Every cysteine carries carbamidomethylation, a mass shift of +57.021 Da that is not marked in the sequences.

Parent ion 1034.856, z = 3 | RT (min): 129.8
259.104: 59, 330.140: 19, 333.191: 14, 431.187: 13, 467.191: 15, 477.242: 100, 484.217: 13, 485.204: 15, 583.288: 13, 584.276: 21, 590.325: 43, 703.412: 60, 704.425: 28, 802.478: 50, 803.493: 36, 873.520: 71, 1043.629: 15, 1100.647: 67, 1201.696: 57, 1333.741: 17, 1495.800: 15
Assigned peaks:
* 333.191 = y3 +TGR
* 477.242 = y5 +GS
* 590.325 = y6 +L
* 703.412 = y7 +I
* 802.478 = y8 +V
* 873.520 = y9 +A
* 1043.629 = y11 +GL
* 1100.647 = y12 +G
* 1201.696 = y13 +T
* 1495.800 = y15 +YM
* 259.104 = b3 +NSG
* 330.140 = b4 +A
* 431.187 = b5 +T
* 484.217 = b6-H2O
* 485.204 = b6-NH3
* 583.288 = b7-H2O
* 584.276 = b7-NH3
Peptide call: NSGATAVVEGVGDHALEYMTGGLAVILGSTGR
Estimated probability: 90%
Alternative assignments: nothing close
Matched intensity: 87%
Bond coverage: 13 of 31
Observed mass: 3101.546 Da

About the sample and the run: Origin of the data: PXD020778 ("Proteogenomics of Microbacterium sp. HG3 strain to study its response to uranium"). The sample derives from Microbacterium sp. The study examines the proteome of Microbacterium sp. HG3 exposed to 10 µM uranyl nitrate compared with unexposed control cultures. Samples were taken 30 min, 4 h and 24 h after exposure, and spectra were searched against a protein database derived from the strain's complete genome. Proteins were separated by SDS-PAGE, gel bands were excised and digested with trypsin, and peptides were analysed by nanoLC-MS/MS with a 180-min gradient on a Q Exactive HF. Conditions of this sample: strain: HG3. Proteolysis: trypsin. Mass spectrometer used: Q Exactive HF.